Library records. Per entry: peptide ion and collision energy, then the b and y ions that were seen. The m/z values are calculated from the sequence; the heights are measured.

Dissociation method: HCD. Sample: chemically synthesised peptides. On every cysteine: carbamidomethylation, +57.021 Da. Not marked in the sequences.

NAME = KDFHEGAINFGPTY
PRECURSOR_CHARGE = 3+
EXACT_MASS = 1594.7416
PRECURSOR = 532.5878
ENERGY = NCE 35
| m/z | INTENSITY | ion |
| :-: | :-: | :-: |
| 182.081 | 100 | y1 |
| 244.129 | 4 | b2 |
| 264.632 | 3 | b4²⁺ |
| 283.129 | 23 | y2 |
| 329.153 | 4 | b5²⁺ |
| 357.664 | 9 | b6²⁺ |
| 380.182 | 19 | y3 |
| 391.198 | 4 | b3 |
| 393.182 | 22 | b7²⁺ |
| 437.203 | 3 | y4 |
| 449.725 | 19 | b8²⁺ |
| 506.746 | 78 | b9²⁺ |
| 528.257 | 14 | b4 |
| 580.280 | 11 | b10²⁺ |
| 608.791 | 26 | b11²⁺ |
| 657.299 | 11 | b5 |
| 707.841 | 2 | b13²⁺ |
| 714.321 | 5 | b6 |
| 785.358 | 26 | b7 |
| 898.442 | 17 | b8 |
| 1012.485 | 22 | b9 |
| 1159.553 | 5 | b10 |
| 1216.575 | 10 | b11 |

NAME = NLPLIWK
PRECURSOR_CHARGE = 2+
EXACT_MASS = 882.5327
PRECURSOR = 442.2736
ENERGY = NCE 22
| m/z | INTENSITY | ion |
| :-: | :-: | :-: |
| 228.134 | 24 | b2 |
| 328.710 | 22 | y5²⁺ |
| 333.192 | 5 | y2 |
| 385.252 | 2 | y6²⁺ |
| 446.276 | 3 | y3 |
| 559.360 | 3 | y4 |
| 656.413 | 100 | y5 |

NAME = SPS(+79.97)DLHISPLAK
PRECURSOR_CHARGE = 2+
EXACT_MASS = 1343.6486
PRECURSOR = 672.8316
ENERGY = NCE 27
| m/z | INTENSITY | ion |
| :-: | :-: | :-: |
| 147.113 | 86 | y1 |
| 185.092 | 30 | b2 |
| 218.150 | 45 | y2 |
| 331.234 | 16 | y3 |
| 383.235 | 26 | y7²⁺ |
| 428.287 | 61 | y4 |
| 467.117 | 25 | b4 |
| 497.290 | 49 | y9²⁺ |
| 515.319 | 83 | y5 |
| 580.789 | 100 | y10²⁺ |
| 628.403 | 44 | y6 |
| 717.260 | 22 | b6 |
| 765.462 | 49 | y7 |
| 830.344 | 33 | b7 |
| 878.546 | 17 | y8 |
| 917.376 | 16 | b8 |
| 993.573 | 66 | y9 |
| 1198.550 | 25 | b11 |

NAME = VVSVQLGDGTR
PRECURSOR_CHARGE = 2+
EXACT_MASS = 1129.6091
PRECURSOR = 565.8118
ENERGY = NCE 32
| m/z | INTENSITY | ion |
| :-: | :-: | :-: |
| 175.119 | 6 | y1 |
| 199.144 | 50 | b2 |
| 276.167 | 1 | y2 |
| 286.176 | 23 | b3 |
| 333.188 | 37 | y3 |
| 373.693 | 4 | y7²⁺ |
| 385.245 | 3 | b4 |
| 423.227 | 1 | y8²⁺ |
| 448.215 | 5 | y4 |
| 505.237 | 47 | y5 |
| 513.303 | 2 | b5 |
| 618.321 | 39 | y6 |
| 746.379 | 50 | y7 |
| 845.448 | 16 | y8 |
| 932.480 | 100 | y9 |
| 1031.548 | 5 | y10 |

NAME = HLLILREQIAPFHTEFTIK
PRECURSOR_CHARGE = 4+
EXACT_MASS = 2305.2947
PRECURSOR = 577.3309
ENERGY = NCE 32
| m/z | INTENSITY | ion |
| :-: | :-: | :-: |
| 147.113 | 54 | y1 |
| 251.150 | 100 | b2 |
| 260.197 | 13 | y2 |
| 361.245 | 6 | y3 |
| 364.234 | 12 | b3 |
| 396.580 | 2 | b10³⁺ |
| 438.235 | 29 | y7²⁺ |
| 477.318 | 9 | b4 |
| 502.306 | 36 | b8²⁺ |
| 508.313 | 10 | y4 |
| 523.640 | 10 | b13³⁺ |
| 557.323 | 16 | b14³⁺ |
| 558.848 | 27 | b9²⁺ |
| 560.295 | 25 | y9²⁺ |
| 572.974 | 2 | y14³⁺ |
| 594.367 | 72 | b10²⁺ |
| 600.337 | 35 | b15³⁺ |
| 637.356 | 16 | y5 |
| 642.893 | 16 | b11²⁺ |
| 648.363 | 10 | y16³⁺ |
| 649.360 | 19 | b16³⁺ |
| 683.042 | 12 | b17³⁺ |
| 686.058 | 43 | y17³⁺ |
| 716.427 | 26 | b12²⁺ |
| 720.737 | 2 | b18³⁺ |
| 723.753 | 19 | y18³⁺ |
| 738.403 | 60 | y6 |
| 784.957 | 7 | b13²⁺ |
| 875.462 | 22 | y7 |
| 915.499 | 2 | y15²⁺ |
| 972.041 | 7 | y16²⁺ |
| 1003.605 | 3 | b8 |
| 1022.531 | 3 | y8 |
| 1119.583 | 18 | y9 |
| 1187.726 | 8 | b10 |

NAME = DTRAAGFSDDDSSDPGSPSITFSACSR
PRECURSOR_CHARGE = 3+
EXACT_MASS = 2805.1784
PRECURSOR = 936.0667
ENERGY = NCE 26
| m/z | INTENSITY | ion |
| :-: | :-: | :-: |
| 175.119 | 6 | y1 |
| 217.082 | 3 | b2 |
| 262.151 | 3 | y2 |
| 373.183 | 7 | b3 |
| 422.182 | 9 | y3 |
| 493.219 | 14 | y4 |
| 515.257 | 16 | b5 |
| 563.271 | 43 | y10²⁺ |
| 572.279 | 6 | b6 |
| 580.251 | 27 | y5 |
| 619.750 | 4 | b12²⁺ |
| 683.825 | 58 | y13²⁺ |
| 719.347 | 19 | b7 |
| 720.779 | 3 | b14²⁺ |
| 727.319 | 35 | y6 |
| 741.338 | 4 | y14²⁺ |
| 797.816 | 6 | b16²⁺ |
| 806.379 | 6 | b8 |
| 828.367 | 69 | y7 |
| 841.332 | 11 | b17²⁺ |
| 921.406 | 12 | b9 |
| 933.375 | 3 | b19²⁺ |
| 941.451 | 21 | y8 |
| 1028.483 | 14 | y9 |
| 1036.433 | 11 | b10 |
| 1125.536 | 100 | y10 |
| 1151.460 | 11 | b11 |
| 1212.568 | 6 | y11 |
| 1238.492 | 3 | b12 |
| 1269.589 | 7 | y12 |
| 1325.524 | 15 | b13 |
| 1366.642 | 25 | y13 |
| 1440.551 | 78 | b14 |
| 1681.657 | 13 | b17 |

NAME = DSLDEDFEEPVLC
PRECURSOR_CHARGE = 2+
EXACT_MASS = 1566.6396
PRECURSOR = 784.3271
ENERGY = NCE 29
| m/z | INTENSITY | ion |
| :-: | :-: | :-: |
| 179.048 | 100 | y1 |
| 203.066 | 4 | b2 |
| 292.133 | 81 | y2 |
| 316.150 | 3 | b3 |
| 391.201 | 3 | y3 |
| 431.177 | 7 | b4 |
| 488.254 | 39 | y4 |
| 560.220 | 8 | b5 |
| 617.296 | 5 | y5 |
| 675.247 | 6 | b6 |
| 822.315 | 7 | b7 |
| 893.407 | 1 | y7 |
| 951.358 | 7 | b8 |
| 1080.400 | 11 | b9 |
| 1177.453 | 2 | b10 |
| 1276.522 | 4 | b11 |
| 1389.606 | 1 | b12 |

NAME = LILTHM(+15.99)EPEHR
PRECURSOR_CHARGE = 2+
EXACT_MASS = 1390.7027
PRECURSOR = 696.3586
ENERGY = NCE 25
| m/z | INTENSITY | ion |
| :-: | :-: | :-: |
| 175.119 | 20 | y1 |
| 227.175 | 31 | b2 |
| 312.178 | 40 | y2 |
| 340.259 | 7 | b3 |
| 441.307 | 7 | b4 |
| 476.209 | 34 | y7²⁺ |
| 526.733 | 62 | y8²⁺ |
| 538.273 | 36 | y4 |
| 578.366 | 13 | b5 |
| 583.275 | 100 | y9²⁺ |
| 639.817 | 9 | y10²⁺ |
| 667.316 | 18 | y5 |
| 725.401 | 9 | b6 |
| 814.351 | 31 | y6 |
| 854.444 | 19 | b7 |
| 951.410 | 25 | y7 |
| 1052.458 | 23 | y8 |
| 1080.539 | 17 | b9 |
| 1165.542 | 16 | y9 |
| 1217.598 | 6 | b10 |

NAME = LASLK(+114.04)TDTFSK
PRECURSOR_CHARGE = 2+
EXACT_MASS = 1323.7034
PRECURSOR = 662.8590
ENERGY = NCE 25
| m/z | INTENSITY | ion |
| :-: | :-: | :-: |
| 147.113 | 10 | y1 |
| 185.128 | 20 | b2 |
| 234.145 | 12 | y2 |
| 272.160 | 11 | b3 |
| 381.213 | 7 | y3 |
| 470.740 | 13 | y7²⁺ |
| 482.261 | 11 | y4 |
| 527.282 | 24 | y8²⁺ |
| 570.798 | 100 | y9²⁺ |
| 597.288 | 11 | y5 |
| 606.317 | 37 | y10²⁺ |
| 627.382 | 13 | b5 |
| 698.336 | 47 | y6 |
| 728.430 | 4 | b6 |
| 843.457 | 7 | b7 |
| 940.473 | 45 | y7 |
| 1053.557 | 14 | y8 |
| 1091.573 | 8 | b9 |
| 1140.589 | 37 | y9 |
| 1178.605 | 4 | b10 |
| 1211.627 | 5 | y10 |

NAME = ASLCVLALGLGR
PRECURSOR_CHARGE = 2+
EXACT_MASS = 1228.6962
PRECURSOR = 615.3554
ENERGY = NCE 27
| m/z | INTENSITY | ion |
| :-: | :-: | :-: |
| 159.076 | 4 | b2 |
| 175.119 | 3 | y1 |
| 232.140 | 12 | y2 |
| 272.160 | 5 | b3 |
| 345.224 | 7 | y3 |
| 402.246 | 59 | y4 |
| 432.191 | 14 | b4 |
| 479.779 | 14 | y9²⁺ |
| 515.330 | 39 | y5 |
| 531.260 | 13 | b5 |
| 536.321 | 12 | y10²⁺ |
| 586.367 | 71 | y6 |
| 644.344 | 7 | b6 |
| 699.451 | 100 | y7 |
| 715.381 | 7 | b7 |
| 798.520 | 54 | y8 |
| 828.465 | 3 | b8 |
| 885.486 | 2 | b9 |
| 958.550 | 43 | y9 |
| 1071.634 | 5 | y10 |

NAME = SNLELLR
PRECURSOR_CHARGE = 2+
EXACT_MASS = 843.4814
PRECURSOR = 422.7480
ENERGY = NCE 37
| m/z | INTENSITY | ion |
| :-: | :-: | :-: |
| 175.119 | 88 | y1 |
| 202.082 | 73 | b2 |
| 288.203 | 28 | y2 |
| 315.166 | 4 | b3 |
| 401.287 | 100 | y3 |
| 530.330 | 74 | y4 |
| 643.414 | 61 | y5 |
| 757.457 | 3 | y6 |

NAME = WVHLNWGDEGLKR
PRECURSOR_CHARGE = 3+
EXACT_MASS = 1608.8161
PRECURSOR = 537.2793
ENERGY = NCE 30
| m/z | INTENSITY | ion |
| :-: | :-: | :-: |
| 175.119 | 17 | y1 |
| 237.163 | 18 | y4²⁺ |
| 286.155 | 5 | b2 |
| 301.685 | 22 | y5²⁺ |
| 303.214 | 4 | y2 |
| 359.198 | 4 | y6²⁺ |
| 387.709 | 9 | y7²⁺ |
| 416.298 | 4 | y3 |
| 423.214 | 21 | b3 |
| 473.319 | 28 | y4 |
| 480.749 | 14 | y8²⁺ |
| 537.770 | 20 | y9²⁺ |
| 594.312 | 22 | y10²⁺ |
| 602.362 | 26 | y5 |
| 650.341 | 12 | b5 |
| 662.841 | 100 | y11²⁺ |
| 712.376 | 15 | y12²⁺ |
| 717.389 | 25 | y6 |
| 774.410 | 35 | y7 |
| 960.490 | 16 | y8 |
| 1008.469 | 5 | b8 |
| 1074.533 | 21 | y9 |
| 1187.617 | 5 | y10 |

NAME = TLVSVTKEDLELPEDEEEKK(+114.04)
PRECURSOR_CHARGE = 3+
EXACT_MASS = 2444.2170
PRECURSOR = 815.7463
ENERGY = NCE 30
| m/z | INTENSITY | ion |
| :-: | :-: | :-: |
| 215.139 | 37 | b2 |
| 261.156 | 13 | y1 |
| 314.207 | 7 | b3 |
| 389.251 | 9 | y2 |
| 401.239 | 5 | b4 |
| 518.293 | 12 | y3 |
| 559.254 | 100 | y8²⁺ |
| 608.327 | 7 | b11²⁺ |
| 615.796 | 15 | y9²⁺ |
| 776.378 | 8 | y5 |
| 891.405 | 24 | y6 |
| 973.520 | 14 | b9 |
| 1020.448 | 14 | y7 |
| 1066.516 | 17 | y17²⁺ |
| 1086.604 | 10 | b10 |
| 1116.050 | 13 | y18²⁺ |
| 1117.501 | 81 | y8 |
| 1215.647 | 26 | b11 |
| 1230.585 | 7 | y9 |
| 1328.731 | 14 | b12 |

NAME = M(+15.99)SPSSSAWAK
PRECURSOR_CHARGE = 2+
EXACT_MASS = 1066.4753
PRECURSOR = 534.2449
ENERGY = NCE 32
| m/z | INTENSITY | ion |
| :-: | :-: | :-: |
| 147.113 | 9 | y1 |
| 218.150 | 11 | y2 |
| 235.075 | 39 | b2 |
| 404.229 | 14 | y3 |
| 417.211 | 39 | y8²⁺ |
| 460.727 | 2 | y9²⁺ |
| 475.266 | 6 | y4 |
| 562.298 | 9 | y5 |
| 649.330 | 19 | y6 |
| 736.362 | 29 | y7 |
| 833.415 | 100 | y8 |
| 920.447 | 14 | y9 |